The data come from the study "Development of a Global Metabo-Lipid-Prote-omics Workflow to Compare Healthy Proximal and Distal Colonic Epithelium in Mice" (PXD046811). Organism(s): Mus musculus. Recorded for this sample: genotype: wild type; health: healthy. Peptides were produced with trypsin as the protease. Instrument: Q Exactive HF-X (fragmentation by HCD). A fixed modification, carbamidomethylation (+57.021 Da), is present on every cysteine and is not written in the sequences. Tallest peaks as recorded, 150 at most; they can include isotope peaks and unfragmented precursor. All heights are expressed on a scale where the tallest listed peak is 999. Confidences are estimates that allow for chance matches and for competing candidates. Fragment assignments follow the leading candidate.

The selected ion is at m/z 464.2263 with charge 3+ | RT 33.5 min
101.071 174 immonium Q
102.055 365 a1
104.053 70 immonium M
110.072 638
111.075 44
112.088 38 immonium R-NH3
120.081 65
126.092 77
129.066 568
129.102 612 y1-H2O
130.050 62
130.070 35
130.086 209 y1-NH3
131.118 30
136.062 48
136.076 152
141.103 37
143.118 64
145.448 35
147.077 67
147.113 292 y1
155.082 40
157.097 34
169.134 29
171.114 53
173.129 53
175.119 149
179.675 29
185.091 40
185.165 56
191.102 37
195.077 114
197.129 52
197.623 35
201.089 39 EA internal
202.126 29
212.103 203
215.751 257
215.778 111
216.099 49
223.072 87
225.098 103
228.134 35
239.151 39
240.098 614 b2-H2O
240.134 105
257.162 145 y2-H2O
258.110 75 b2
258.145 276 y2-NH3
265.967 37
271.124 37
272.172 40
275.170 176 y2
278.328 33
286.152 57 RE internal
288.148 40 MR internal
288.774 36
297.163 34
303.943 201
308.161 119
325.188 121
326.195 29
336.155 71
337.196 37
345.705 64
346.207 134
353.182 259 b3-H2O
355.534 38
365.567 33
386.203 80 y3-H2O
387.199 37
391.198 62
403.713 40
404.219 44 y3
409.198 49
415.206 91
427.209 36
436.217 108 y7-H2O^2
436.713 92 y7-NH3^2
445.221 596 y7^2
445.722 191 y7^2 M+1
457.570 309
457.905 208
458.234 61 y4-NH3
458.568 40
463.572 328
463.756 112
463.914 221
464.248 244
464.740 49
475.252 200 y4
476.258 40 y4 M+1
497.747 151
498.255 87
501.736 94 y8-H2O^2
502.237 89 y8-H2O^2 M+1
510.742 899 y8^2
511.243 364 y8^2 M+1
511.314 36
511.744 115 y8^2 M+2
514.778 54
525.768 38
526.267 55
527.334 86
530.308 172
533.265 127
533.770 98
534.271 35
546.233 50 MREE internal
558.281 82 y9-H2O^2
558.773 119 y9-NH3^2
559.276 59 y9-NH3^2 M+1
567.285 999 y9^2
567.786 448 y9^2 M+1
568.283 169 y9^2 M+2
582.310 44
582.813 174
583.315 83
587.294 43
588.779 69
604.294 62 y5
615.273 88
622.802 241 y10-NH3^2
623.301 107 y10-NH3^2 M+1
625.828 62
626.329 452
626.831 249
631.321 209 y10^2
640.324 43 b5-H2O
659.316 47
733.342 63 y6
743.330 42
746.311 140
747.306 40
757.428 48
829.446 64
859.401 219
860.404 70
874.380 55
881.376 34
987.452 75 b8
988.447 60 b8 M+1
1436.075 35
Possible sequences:
#1 EQLMREEAEQK - very high
Mods: none; Elemental formula: C56H95N17O22S; Theoretical neutral mass: 1389.6558 Da; Precursor mass error: +0.9 ppm; Share of listed intensity explained: 49%; Cleavages seen: 10 of 10; Protein's organism: Mus musculus; Neutral mass: 1389.657 Da; Stretches of unproven order: none